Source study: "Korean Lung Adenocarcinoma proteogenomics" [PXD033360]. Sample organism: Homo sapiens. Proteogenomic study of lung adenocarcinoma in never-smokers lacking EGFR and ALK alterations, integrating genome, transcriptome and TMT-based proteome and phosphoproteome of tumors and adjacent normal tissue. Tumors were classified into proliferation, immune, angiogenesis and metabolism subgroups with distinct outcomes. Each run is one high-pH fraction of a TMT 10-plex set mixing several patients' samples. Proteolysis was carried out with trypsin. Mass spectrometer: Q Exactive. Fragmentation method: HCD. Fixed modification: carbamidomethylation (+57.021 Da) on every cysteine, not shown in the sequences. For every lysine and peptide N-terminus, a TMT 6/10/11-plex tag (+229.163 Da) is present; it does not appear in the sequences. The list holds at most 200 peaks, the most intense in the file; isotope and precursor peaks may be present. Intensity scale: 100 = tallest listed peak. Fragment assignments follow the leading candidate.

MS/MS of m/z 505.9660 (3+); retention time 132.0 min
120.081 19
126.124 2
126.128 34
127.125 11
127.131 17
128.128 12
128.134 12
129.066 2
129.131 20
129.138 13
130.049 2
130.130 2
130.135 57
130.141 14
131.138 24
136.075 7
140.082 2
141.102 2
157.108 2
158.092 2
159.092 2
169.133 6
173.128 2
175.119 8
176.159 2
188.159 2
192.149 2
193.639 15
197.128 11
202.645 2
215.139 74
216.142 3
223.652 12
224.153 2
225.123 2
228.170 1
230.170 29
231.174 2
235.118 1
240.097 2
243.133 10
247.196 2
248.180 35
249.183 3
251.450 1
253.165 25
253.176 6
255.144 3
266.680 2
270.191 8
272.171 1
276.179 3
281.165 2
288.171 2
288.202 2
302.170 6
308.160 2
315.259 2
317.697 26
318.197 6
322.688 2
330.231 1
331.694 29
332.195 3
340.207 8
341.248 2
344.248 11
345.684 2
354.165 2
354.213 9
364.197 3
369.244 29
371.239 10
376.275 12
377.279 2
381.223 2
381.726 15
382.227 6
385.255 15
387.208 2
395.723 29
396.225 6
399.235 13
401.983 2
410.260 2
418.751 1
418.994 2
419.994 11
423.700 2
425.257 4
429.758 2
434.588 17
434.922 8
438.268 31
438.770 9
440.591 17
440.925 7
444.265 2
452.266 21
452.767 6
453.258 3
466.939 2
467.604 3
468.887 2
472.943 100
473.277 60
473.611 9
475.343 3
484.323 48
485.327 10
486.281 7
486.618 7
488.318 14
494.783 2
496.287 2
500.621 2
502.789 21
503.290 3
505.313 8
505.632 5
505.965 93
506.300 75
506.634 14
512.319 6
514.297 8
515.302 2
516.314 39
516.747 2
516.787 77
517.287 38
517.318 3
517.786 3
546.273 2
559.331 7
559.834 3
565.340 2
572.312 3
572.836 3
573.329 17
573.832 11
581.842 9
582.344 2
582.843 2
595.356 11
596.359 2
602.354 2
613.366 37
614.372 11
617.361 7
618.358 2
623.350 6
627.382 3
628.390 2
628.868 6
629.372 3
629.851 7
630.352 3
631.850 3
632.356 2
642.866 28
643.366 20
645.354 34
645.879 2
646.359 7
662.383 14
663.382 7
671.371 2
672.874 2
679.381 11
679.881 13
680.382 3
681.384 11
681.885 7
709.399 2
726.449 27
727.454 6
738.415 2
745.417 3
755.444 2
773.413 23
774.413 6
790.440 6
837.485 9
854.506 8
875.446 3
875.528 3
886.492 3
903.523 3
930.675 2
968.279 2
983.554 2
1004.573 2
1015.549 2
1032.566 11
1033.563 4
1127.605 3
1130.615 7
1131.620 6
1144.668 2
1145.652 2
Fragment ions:
mz,ion
120.08,immonium F
126.12,reporter
126.13,reporter
127.13,reporter
127.13,reporter
128.13,reporter
128.13,reporter
129.13,reporter
129.14,reporter
130.13,reporter
130.14,reporter
130.14,reporter
131.14,reporter
193.64,b1²⁺
197.13,y2-H2O
215.14,y2
216.14,y2 iso1
225.12,int. LE-H2O
230.17,whole tag
231.17,whole tag iso1
243.13,int. LE
270.19,int. LR
322.69,b3-H2O²⁺
331.69,b3²⁺
332.20,b3²⁺ iso1
354.21,y3-NH3
371.24,y3
381.22,int. ELR-H2O
387.21,b4-NH3²⁺
395.72,b4²⁺
396.23,b4²⁺ iso1
399.24,int. ELR
418.75,y7-H2O²⁺
452.27,b5²⁺
452.77,b5²⁺ iso1
484.32,y4
485.33,y4 iso1
496.29,int. ELRP
505.97,precursor³⁺
506.30,precursor³⁺ iso1
506.63,precursor³⁺ iso2
512.32,int. LELR
516.31,b2-NH3
516.79,b6²⁺
517.29,b6²⁺ iso1
517.79,b6²⁺ iso2
573.33,b7²⁺
573.83,b7²⁺ iso1
595.36,y5-H2O
596.36,y5-H2O iso1
613.37,y5
614.37,y5 iso1
642.87,b8-NH3²⁺
643.37,b8-NH3²⁺ iso1
645.35,b3-NH3
646.36,b3-NH3 iso1
662.38,b3
663.38,b3 iso1
726.45,y6
727.45,y6 iso1
773.41,b4-NH3
774.41,b4-NH3 iso1
790.44,b4
837.49,y7-NH3
854.51,y7
875.53,a5
886.49,b5-NH3
903.52,b5
983.55,y8
1004.57,a6
1032.57,b6
1033.56,b6 iso1
1130.62,y9
1131.62,y9 iso1
1145.65,b7
Best candidate: RFEQLELRPV (99%)
Molecular formula: C66[13C]4H115N18[15N]O18 | Calculated monoisotopic mass: 1514.8772 Da | Backbone bonds with an ion: 8 of 9 | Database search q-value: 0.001 | Observed mass: 1514.876 Da | Order taken from the database: P9-V10